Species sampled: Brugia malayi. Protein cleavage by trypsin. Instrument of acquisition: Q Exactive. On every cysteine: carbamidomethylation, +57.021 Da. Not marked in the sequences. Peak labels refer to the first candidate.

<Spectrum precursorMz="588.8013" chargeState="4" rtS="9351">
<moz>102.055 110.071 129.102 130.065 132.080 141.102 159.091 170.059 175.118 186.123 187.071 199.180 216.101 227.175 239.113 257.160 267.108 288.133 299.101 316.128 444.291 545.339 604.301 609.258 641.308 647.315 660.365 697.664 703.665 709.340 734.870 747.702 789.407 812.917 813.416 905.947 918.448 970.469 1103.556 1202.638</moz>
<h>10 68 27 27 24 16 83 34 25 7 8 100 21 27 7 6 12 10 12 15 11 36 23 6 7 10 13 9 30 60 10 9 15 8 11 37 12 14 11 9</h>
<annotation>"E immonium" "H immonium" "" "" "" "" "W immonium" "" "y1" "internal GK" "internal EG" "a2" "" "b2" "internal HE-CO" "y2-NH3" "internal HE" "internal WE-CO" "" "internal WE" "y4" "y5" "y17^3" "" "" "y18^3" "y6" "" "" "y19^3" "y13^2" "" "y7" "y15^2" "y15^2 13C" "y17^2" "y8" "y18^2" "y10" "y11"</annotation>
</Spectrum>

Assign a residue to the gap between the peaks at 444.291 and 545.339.
The distance between the peaks is 101.048, which fits the residue mass of threonine (T), 101.048.

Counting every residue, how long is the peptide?
21 amino acid residues.

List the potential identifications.
IIWEGEGVHEVGKEEDTGIVR
Confidence in the match: 0.99